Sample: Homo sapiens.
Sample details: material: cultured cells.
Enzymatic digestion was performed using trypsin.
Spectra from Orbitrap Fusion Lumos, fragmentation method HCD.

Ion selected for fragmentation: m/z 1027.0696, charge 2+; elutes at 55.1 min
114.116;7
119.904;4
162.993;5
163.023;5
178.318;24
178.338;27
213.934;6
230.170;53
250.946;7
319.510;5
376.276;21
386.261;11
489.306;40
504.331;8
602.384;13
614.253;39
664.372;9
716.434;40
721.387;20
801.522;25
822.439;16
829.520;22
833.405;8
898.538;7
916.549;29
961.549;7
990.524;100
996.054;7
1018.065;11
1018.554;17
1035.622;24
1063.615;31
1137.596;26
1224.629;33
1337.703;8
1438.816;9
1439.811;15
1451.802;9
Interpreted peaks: y1 +K(tmt) 376.276 | y2 +Q 504.331 | y3 +C(cam) 664.372 | y4 +G 721.387 | y5 +T 822.439 | y7 +PA 990.524 | y8 +F 1137.596 | y9 +S 1224.629 | y10 +I 1337.703 | y13²⁺ +K(tmt)LN 961.549 | b2 +MK(tmt) 489.306 | b3 +L 602.384 | b4 +N 716.434 | b5 +I 829.520 | b6 +S 916.549 | b7 +F 1063.615 | b6-H2O 898.538 | a5 801.522 | a7 1035.622 | prec-H2O²⁺ 1018.065 | prec-NH3²⁺ 1018.554 | whole tag 230.170
Candidate: MK(tmt)LNISFPATGC(cam)QK(tmt) [99%]
PTMs: a TMT 6/10/11-plex tag on K2, carbamidomethylation on C12 and a TMT 6/10/11-plex tag on K14
Calculated monoisotopic mass: 2052.1266 Da
Share of listed intensity explained: 75%
Bonds covered: 12 of 13
Protein: Small ribosomal subunit protein eS6 (RPS6, P62753)
Position in protein: 1-14
Species: Homo sapiens
Observed mass: 2052.125 Da
Residues whose order the peaks leave open: P8-A9